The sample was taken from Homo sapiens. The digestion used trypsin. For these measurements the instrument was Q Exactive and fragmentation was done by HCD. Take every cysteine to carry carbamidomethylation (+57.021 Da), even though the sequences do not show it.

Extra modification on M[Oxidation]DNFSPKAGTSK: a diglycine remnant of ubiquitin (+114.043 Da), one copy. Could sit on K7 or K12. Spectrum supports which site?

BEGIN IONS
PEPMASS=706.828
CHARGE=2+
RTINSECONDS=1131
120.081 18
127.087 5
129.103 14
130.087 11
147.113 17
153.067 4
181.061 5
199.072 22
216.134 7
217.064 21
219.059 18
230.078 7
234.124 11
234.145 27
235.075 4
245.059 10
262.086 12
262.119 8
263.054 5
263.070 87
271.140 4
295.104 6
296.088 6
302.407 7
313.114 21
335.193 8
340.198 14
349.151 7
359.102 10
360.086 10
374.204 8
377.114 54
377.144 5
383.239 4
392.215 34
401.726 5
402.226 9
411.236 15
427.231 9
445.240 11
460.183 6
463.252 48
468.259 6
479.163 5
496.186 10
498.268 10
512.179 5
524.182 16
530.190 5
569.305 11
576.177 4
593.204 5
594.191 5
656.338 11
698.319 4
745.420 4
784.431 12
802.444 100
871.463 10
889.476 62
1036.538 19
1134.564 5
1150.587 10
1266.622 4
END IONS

The signal assigned to y2 at 234.145, y4 at 392.215 and y5 at 463.252 is compatible with K7 and not with K12. M[Oxidation]DNFSPK[GG]AGTSK, modified at K7.

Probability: 0.99
Assignments: imm. F = 120.081 | y1-H2O = 129.103 | y1-NH3 = 130.087 | y1 = 147.113 | b2-CH4SO = 199.072 | y2-H2O = 216.134 | int. DN = 230.078 | int. NF-CO = 234.124 | y2 = 234.145 | a2 = 235.075 | b2-H2O = 245.059 | int. NF = 262.119 | b2 = 263.070 | b3-CH4SO = 313.114 | y3 = 335.193 | int. PK[GG] = 340.198 | int. NFS = 349.151 | b3-H2O = 359.102 | b3-NH3 = 360.086 | y4-H2O = 374.204 | b3 = 377.114 | int. DNF = 377.144 | y4 = 392.215 | y7²⁺ = 401.726 | int. PK[GG]A = 411.236 | int. SPK[GG] = 427.231 | y8²⁺ = 445.240 | b4-CH4SO = 460.183 | y5 = 463.252 | int. PK[GG]AG = 468.259 | a4 = 496.186 | int. SPK[GG]A = 498.268 | b4 = 524.182 | int. PK[GG]AGT = 569.305 | b5-H2O = 593.204 | b5-NH3 = 594.191 | int. PK[GG]AGTS = 656.338 | p-NH3²⁺ = 698.319 | y7-H2O = 784.431 | y7 = 802.444 | y8-H2O = 871.463 | y8 = 889.476 | y9 = 1036.538 | y10 = 1150.587